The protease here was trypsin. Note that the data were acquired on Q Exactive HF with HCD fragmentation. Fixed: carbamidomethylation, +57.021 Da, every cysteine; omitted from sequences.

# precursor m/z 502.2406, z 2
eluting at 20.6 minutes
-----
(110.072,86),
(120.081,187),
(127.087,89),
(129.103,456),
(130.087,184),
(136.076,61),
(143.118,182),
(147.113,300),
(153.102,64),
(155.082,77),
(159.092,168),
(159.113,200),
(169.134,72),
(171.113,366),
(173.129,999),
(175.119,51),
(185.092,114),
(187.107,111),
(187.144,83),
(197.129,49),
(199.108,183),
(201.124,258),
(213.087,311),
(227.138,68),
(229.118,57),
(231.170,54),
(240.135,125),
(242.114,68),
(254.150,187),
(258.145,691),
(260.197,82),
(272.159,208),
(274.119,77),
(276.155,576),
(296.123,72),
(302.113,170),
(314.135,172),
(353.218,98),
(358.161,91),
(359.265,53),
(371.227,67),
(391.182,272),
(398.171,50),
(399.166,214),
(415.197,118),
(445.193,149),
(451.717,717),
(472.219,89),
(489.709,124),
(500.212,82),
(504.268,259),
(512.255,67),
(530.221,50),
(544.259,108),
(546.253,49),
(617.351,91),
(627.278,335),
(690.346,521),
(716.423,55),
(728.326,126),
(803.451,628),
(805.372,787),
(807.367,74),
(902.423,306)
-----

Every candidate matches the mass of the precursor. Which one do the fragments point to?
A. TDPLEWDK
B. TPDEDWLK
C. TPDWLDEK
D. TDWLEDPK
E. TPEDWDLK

Selected: C, TPDWLDEK. Matching b and y ions: 5 for A, 8 for B, 12 for C, 3 for D and 6 for E.

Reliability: very strong, 99%
Marked peaks:
y1-18: 129.103
y1-17: 130.087
y1: 147.113
W immonium: 159.092
a2: 171.113
internal PD-28: 185.092
b2: 199.108
internal LD-28: 201.124
internal PD: 213.087
internal LD: 229.118
y2-18: 258.145
internal DW-28: 274.119
y2: 276.155
b3-18: 296.123
internal DW: 302.113
b3: 314.135
internal LDE: 358.161
y3: 391.182
internal PDW: 399.166
internal DWL: 415.197
y7^2: 451.717
a4: 472.219
b4: 500.212
y4: 504.268
internal PDWL: 512.255
internal PDWLD: 627.278
y5: 690.346
b6: 728.326
y6: 805.372
y7: 902.423